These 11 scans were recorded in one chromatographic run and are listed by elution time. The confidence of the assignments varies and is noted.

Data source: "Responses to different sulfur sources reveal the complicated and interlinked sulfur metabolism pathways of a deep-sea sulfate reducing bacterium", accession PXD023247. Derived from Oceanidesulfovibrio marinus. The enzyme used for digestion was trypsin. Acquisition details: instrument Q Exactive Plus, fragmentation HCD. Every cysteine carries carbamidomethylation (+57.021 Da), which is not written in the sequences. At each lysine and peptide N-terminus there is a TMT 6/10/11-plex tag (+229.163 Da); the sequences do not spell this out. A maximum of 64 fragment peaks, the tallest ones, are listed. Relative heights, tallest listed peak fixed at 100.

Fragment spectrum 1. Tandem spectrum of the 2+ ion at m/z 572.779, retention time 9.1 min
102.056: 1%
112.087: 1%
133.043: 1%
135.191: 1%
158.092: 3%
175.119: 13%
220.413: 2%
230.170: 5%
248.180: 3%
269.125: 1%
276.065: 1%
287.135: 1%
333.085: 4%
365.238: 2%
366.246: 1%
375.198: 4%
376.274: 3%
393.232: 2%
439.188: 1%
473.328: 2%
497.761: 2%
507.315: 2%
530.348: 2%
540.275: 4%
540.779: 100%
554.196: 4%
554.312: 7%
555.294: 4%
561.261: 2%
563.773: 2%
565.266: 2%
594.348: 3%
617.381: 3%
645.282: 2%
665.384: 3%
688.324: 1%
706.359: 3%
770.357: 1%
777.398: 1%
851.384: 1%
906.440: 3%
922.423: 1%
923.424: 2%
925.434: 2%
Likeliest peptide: YTM[Oxidation]EAER
ID confidence: very likely
Close rivals: none found
Calculated mass: 1143.5433 Da
Measured neutral mass: 1143.543 Da
Stretches of unproven order: T2-E4, A5-E6
Fragment matches: precursor-CH4SO++ (540.78), y1 (175.12), whole tag (230.17), y3 (375.20), b6-CH4SO (906.44), b4-CH4SO (706.36), y1-NH3 (158.09), precursor-H2O++ (563.77), b1 (393.23), a1 (365.24), b5-CH4SO (777.40), R-NH3 immonium (112.09), b4 (770.36), y6-CH4SO (688.32), E immonium (102.06), y2-NH3 (287.14)

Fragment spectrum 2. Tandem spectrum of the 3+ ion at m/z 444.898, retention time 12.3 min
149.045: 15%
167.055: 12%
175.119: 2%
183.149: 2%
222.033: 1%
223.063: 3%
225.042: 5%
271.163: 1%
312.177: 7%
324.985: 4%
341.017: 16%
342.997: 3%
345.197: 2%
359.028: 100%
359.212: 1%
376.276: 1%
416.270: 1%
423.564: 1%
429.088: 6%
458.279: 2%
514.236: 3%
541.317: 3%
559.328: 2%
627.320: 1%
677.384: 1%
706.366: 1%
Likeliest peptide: EVTM[Oxidation]ISDHR
ID confidence: very likely
Close rivals: none found
Calculated mass: 1331.6706 Da
Measured neutral mass: 1331.672 Da
Stretches of unproven order: S6-D7
Fragment matches: y2 (312.18), y4 (514.24), b3-H2O (541.32), y1 (175.12), b3 (559.33), b2 (458.28), b4 (706.37), b1 (359.21), precursor-CH4SO+++ (423.56), y5 (627.32)

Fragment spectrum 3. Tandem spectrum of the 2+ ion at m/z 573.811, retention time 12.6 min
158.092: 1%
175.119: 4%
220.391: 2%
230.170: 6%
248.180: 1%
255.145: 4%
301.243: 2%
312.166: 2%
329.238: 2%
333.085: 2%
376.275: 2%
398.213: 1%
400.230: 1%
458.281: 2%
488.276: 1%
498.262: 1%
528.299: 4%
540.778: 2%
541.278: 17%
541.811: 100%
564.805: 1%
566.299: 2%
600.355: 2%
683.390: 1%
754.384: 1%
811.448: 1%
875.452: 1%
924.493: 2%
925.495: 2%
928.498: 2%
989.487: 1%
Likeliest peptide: VEAAM[Oxidation]AGPR
ID confidence: very likely
Close rivals: none found
Calculated mass: 1145.6066 Da
Measured neutral mass: 1145.607 Da
Stretches of unproven order: A6-G7
Fragment matches: precursor-CH4SO++ (541.81), whole tag (230.17), y1 (175.12), y2-NH3 (255.15), a1 (301.24), y3-NH3 (312.17), b1 (329.24), b2 (458.28), b4 (600.36), b7-CH4SO (811.45), y8-CH4SO (754.38), b7 (875.45), y1-NH3 (158.09), b5-CH4SO (683.39), y4 (400.23), precursor-H2O++ (564.81)

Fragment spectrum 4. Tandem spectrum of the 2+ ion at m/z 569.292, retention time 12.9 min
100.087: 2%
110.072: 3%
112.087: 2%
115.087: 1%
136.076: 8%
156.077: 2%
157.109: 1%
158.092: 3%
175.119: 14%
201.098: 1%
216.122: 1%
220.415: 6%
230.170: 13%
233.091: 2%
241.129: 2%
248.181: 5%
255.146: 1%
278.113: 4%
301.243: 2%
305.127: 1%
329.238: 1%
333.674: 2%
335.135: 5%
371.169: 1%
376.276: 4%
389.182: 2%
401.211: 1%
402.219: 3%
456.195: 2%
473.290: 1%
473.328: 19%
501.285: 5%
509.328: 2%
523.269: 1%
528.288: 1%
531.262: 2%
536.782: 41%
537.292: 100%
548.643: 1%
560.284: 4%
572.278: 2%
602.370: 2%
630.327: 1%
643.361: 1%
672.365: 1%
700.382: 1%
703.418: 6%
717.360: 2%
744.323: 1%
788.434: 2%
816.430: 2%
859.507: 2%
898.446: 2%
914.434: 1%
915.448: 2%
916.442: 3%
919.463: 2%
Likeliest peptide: GDEVSVM[Oxidation]R
ID confidence: very likely
Close rivals: none found
Calculated mass: 1136.5699 Da
From protein: Uncharacterized protein (E8L03_15310, A0ABX6NHV0)
Measured neutral mass: 1136.569 Da
Stretches of unproven order: G1-D2
Fragment matches: precursor-CH4SO++ (537.29), y1 (175.12), whole tag (230.17), precursor-H2O++ (560.28), b2 (402.22), y1-NH3 (158.09), b5 (717.36), a6 (788.43), b6 (816.43), R-NH3 immonium (112.09), b3 (531.26), b4 (630.33), y6-CH4SO (672.37), y1-H2O (157.11), y2-NH3 (305.13)

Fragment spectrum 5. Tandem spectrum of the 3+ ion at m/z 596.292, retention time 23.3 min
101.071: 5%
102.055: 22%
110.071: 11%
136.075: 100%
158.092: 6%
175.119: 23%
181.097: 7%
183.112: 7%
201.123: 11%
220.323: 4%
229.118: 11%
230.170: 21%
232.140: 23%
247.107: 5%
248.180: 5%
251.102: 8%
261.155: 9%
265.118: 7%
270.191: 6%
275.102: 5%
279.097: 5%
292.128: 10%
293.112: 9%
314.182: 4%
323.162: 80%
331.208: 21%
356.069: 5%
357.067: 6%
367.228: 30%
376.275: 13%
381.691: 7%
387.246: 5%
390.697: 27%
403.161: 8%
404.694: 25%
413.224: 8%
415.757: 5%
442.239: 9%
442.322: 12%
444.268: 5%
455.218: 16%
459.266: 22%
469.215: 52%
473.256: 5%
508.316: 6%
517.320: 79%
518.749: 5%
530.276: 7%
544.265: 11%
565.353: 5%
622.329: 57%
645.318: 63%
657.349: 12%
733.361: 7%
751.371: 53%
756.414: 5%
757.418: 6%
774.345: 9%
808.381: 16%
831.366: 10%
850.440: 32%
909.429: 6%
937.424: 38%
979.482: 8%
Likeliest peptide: HYDYEVEYQVGR
ID confidence: near certain
Close rivals: none found
Calculated mass: 1785.8525 Da
From protein: Type II secretion system F family protein (DQK91_13420, A0A6P1ZG46)
Measured neutral mass: 1785.854 Da
Stretches of unproven order: Y2-D3
Fragment matches: Y immonium (136.08), b3++ (323.16), b3 (645.32), y5 (622.33), y6 (751.37), b5++ (469.22), b5 (937.42), y7 (850.44), b1 (367.23), b4++ (404.69), y1 (175.12), y2 (232.14), E immonium (102.06), y4 (459.27), y3 (331.21), whole tag (230.17), b4 (808.38), int. EV (229.12), int. EV-CO (201.12), H immonium (110.07), int. YQ (292.13), int. YE (293.11), y4-NH3 (442.24), y8 (979.48), int. YD-CO (251.10), y6-H2O (733.36), int. YE-CO (265.12), a5 (909.43), y1-NH3 (158.09), Q immonium (101.07), int. YE-H2O (275.10), b6++ (518.75), int. YD (279.10), y3-NH3 (314.18)

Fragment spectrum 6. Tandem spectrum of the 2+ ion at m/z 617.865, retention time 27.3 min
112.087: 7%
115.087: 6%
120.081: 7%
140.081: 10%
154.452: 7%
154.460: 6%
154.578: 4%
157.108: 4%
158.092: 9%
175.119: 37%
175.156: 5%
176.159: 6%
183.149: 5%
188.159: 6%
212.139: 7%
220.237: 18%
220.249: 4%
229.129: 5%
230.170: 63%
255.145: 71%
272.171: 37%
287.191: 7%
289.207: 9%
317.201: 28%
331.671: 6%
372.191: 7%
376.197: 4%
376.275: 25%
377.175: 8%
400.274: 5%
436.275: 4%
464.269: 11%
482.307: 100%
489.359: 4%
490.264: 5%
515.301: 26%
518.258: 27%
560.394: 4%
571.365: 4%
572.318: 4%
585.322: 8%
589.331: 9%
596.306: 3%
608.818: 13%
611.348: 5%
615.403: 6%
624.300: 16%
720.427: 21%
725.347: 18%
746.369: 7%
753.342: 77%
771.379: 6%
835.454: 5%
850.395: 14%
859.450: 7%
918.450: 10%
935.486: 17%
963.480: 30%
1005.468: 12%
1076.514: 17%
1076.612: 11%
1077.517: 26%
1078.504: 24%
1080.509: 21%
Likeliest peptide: GLDCAIK
ID confidence: very likely
Close rivals: none found
Calculated mass: 1233.7157 Da
From protein: AarF/ABC1/UbiB kinase family protein (DQK91_09495, A0A6P1ZI11)
Measured neutral mass: 1233.715 Da
Stretches of unproven order: none
Fragment matches: whole tag (230.17), b3 (515.30), y1 (376.28), y4 (720.43), b1 (287.19), b5 (746.37), b6 (859.45), y5 (835.45), b2 (400.27), y3 (560.39), y2 (489.36)
Probably co-isolated: SFCEPIPR [z=2] - y1 (175.12), y2 (272.17), b2 (464.27), y4 (482.31), y5 (611.35), b3 (624.30), b4 (753.34), y6 (771.38), b5 (850.40), y7 (918.45), b6 (963.48)

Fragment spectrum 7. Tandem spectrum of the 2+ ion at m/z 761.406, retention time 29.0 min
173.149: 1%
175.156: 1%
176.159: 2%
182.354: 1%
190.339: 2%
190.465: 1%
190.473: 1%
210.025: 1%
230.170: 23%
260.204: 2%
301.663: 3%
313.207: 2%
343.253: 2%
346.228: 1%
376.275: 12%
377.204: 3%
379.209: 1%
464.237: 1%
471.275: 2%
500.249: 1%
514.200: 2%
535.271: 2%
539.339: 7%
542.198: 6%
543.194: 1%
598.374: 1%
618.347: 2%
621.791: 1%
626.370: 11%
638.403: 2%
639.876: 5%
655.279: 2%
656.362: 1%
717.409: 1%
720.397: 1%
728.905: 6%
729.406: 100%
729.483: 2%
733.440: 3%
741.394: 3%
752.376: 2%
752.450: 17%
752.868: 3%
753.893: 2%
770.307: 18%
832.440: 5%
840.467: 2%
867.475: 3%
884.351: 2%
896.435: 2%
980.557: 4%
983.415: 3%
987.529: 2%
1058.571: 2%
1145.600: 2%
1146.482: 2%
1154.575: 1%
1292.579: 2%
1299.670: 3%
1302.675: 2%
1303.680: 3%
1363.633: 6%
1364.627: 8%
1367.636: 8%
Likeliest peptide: M[Oxidation]SAFVDSYK
ID confidence: very likely
Close rivals: none found
Calculated mass: 1520.7951 Da
Measured neutral mass: 1520.797 Da
Stretches of unproven order: none
Fragment matches: precursor-CH4SO++ (729.41), whole tag (230.17), y1 (376.28), y3 (626.37), y2 (539.34), b6-CH4SO (832.44), b1 (377.20), y4 (741.39), y7 (1058.57), y6 (987.53), b6 (896.44), y8 (1145.60), y5 (840.47), b3 (535.27), b3-CH4SO (471.28), b4-CH4SO (618.35), b2 (464.24), b5-CH4SO (717.41)

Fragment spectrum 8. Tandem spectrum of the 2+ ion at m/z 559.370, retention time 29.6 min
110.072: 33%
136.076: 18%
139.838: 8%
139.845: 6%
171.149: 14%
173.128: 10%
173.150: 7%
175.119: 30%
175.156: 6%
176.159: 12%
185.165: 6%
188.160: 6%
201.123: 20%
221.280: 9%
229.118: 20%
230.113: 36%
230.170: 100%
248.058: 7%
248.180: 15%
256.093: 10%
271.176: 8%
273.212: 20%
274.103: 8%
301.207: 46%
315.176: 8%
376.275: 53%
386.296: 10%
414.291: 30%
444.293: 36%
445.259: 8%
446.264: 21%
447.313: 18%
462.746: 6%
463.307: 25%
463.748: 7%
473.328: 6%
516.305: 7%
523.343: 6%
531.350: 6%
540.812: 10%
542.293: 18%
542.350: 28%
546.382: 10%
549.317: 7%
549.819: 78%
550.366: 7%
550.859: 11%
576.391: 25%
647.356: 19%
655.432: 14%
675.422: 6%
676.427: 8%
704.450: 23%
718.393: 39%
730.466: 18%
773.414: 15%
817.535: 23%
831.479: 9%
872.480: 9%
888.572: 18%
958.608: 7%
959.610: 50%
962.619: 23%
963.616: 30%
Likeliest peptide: AALAVSK
ID confidence: toss-up
Close rivals: ALAAVSK - toss-up
Measured neutral mass: 1116.725 Da
Fragment matches, assuming the first: whole tag (230.17), y1 (376.28), b1 (301.21), y2 (463.31), y6 (817.54), a1 (273.21), b5 (655.43), precursor-NH3++ (550.86), precursor-H2O++ (550.37)

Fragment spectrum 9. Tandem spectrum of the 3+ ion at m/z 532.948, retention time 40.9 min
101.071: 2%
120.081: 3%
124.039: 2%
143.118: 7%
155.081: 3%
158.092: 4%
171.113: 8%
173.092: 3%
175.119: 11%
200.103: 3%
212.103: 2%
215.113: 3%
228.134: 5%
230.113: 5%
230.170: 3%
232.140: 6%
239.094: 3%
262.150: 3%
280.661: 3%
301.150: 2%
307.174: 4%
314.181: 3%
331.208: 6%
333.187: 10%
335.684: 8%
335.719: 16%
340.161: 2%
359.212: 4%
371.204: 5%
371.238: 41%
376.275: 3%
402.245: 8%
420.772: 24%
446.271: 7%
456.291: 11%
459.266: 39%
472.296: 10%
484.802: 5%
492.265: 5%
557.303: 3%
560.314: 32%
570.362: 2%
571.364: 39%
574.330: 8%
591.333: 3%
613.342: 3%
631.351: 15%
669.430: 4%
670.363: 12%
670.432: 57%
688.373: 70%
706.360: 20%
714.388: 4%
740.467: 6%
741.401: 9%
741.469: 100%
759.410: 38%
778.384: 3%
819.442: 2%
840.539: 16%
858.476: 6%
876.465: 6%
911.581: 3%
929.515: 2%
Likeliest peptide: DFVDLGM[Oxidation]QIASR
ID confidence: very likely
Close rivals: none found
Calculated mass: 1595.8180 Da
Measured neutral mass: 1595.822 Da
Stretches of unproven order: D1-F2
Fragment matches: b4 (706.36), y1 (175.12), y3 (333.19), y5 (574.33), y4 (446.27), b6 (876.47), b2 (492.27), y7-CH4SO (714.39), y1-NH3 (158.09), b3 (591.33), y2 (262.15), y5-NH3 (557.30), F immonium (120.08), whole tag (230.17), y7 (778.38), Q immonium (101.07), b5 (819.44)
Probably co-isolated: EIVVAVAGATGAVGR [z=3] - y2 (232.14), y3 (331.21), y4 (402.25), y5 (459.27), b2 (472.30), y6 (560.31), b3 (571.36), y7 (631.35), b4 (670.43), y8 (688.37), b5 (741.47), y9 (759.41), b6 (840.54), y10 (858.48), b7 (911.58), y11 (929.52)

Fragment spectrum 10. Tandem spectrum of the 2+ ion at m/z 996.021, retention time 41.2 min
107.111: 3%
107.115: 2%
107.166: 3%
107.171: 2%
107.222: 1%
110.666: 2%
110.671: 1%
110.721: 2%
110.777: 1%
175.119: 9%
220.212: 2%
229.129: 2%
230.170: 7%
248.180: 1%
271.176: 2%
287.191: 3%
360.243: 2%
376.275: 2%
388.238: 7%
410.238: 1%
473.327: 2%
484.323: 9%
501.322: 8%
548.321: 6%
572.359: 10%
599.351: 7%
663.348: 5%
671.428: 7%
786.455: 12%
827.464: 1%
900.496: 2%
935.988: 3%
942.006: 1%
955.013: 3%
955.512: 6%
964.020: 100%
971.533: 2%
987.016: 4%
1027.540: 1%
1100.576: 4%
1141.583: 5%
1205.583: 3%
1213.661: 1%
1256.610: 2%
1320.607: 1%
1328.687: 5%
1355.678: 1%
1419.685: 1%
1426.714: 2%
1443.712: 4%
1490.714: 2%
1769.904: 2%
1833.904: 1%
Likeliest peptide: GTIAVDNAELDDM[Oxidation]ILR
ID confidence: near certain
Close rivals: none found
Calculated mass: 1990.0244 Da
From protein: Glutamate--tRNA ligase (gltX, A0ABX6NET2)
Measured neutral mass: 1990.027 Da
Stretches of unproven order: M13-L15
Fragment matches: precursor-CH4SO++ (964.02), b6 (786.46), b4 (572.36), y1 (175.12), y4-CH4SO (484.32), b3 (501.32), y5-CH4SO (599.35), whole tag (230.17), b2 (388.24), b5 (671.43), y4 (548.32), y5 (663.35), b11 (1328.69), y10-CH4SO (1141.58), precursor-H2O++ (987.02), b12 (1443.71), b9 (1100.58), b1 (287.19), y10 (1205.58), a3 (473.33), y13-CH4SO (1426.71), y11-CH4SO (1256.61), b8 (971.53), a2 (360.24), b7 (900.50), y13 (1490.71), y2-NH3 (271.18), y7-CH4SO (827.46), b10 (1213.66), y12-CH4SO (1355.68), y11 (1320.61), y12 (1419.69), y9-CH4SO (1027.54)

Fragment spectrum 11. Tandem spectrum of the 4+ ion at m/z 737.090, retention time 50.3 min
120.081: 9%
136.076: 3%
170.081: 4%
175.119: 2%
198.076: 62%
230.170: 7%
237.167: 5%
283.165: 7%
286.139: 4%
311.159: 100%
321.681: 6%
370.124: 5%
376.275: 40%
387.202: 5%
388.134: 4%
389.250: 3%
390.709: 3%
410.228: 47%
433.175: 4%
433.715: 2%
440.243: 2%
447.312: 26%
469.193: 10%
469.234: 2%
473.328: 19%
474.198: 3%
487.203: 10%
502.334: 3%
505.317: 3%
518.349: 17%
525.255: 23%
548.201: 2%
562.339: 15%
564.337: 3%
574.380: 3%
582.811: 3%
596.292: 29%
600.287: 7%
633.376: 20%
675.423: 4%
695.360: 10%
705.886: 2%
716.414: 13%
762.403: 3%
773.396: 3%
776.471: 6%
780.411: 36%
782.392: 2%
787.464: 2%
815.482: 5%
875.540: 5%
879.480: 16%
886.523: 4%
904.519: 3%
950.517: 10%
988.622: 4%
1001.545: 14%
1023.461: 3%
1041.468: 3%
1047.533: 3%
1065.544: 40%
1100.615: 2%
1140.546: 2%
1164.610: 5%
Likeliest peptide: AM[Oxidation]ESDWTCDHGPYSEFGDLLTLR
ID confidence: toss-up
Close rivals: none found
Measured neutral mass: 2944.331 Da
Fragment matches: F immonium (120.08), whole tag (230.17), Y immonium (136.08), y4 (502.33), y3 (389.25), y7 (787.46), y1 (175.12)